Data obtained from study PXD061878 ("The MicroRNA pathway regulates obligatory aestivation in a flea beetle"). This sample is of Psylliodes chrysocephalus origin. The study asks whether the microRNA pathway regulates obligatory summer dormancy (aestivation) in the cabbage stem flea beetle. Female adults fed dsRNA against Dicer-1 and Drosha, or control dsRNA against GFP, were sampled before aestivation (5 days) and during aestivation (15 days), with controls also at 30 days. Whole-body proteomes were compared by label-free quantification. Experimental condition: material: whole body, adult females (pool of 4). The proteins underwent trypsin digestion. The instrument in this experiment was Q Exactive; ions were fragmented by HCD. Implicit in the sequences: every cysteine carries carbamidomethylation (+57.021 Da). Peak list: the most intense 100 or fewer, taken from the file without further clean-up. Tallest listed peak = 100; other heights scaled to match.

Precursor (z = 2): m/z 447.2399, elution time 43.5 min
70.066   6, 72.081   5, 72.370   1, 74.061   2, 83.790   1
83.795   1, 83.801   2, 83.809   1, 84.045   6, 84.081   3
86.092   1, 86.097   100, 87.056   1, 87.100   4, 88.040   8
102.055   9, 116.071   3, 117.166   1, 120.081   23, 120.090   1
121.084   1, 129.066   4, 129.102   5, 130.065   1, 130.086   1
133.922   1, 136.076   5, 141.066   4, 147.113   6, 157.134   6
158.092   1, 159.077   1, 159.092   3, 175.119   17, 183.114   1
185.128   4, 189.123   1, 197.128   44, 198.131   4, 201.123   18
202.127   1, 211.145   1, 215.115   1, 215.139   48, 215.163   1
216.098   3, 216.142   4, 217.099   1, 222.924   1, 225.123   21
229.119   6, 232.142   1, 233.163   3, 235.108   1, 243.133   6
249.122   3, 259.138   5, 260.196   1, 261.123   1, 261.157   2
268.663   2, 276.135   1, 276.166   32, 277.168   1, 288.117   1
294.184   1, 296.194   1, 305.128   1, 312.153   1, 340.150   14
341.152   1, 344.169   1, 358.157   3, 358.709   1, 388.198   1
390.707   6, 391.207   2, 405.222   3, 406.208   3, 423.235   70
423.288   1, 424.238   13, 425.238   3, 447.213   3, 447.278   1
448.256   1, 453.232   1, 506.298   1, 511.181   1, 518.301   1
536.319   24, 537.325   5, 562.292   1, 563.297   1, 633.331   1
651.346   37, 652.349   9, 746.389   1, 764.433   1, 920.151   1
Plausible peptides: {"ELDLFTR": 0.99}
Modified residues: none | Monoisotopic mass: 892.4654 Da | Bond coverage: 6 of 6 | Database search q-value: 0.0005
Fragment matches:
  175.119 y1
  276.166 y2
  423.235 y3
  536.319 y4
  268.663 y4^2
  651.346 y5
  764.433 y6
  243.133 b2
  358.157 b3
  158.092 y1-NH3
  259.138 y2-NH3
  405.222 y3-H2O
  406.208 y3-NH3
  633.331 y5-H2O
  225.123 b2-H2O
  340.150 b3-H2O
  453.232 b4-H2O
  102.055 a1
  215.139 a2
  201.123 int(LD-CO)
  229.119 int(LD)
  233.163 int(LF-CO)
  249.122 int(FT)
  261.157 int(LF)
  74.061 imm(T)
  84.045 imm(E-H2O)
  86.097 imm(L/I)
  88.040 imm(D)
  120.081 imm(F)
  87.100 imm(L/I) M+1
  121.084 imm(F) M+1
  202.127 int(LD-CO) M+1
  216.142 a2 M+1
  277.168 y2 M+1
  341.152 b3-H2O M+1
  424.238 y3 M+1
  425.238 y3 M+2
  537.325 y4 M+1
  652.349 y5 M+1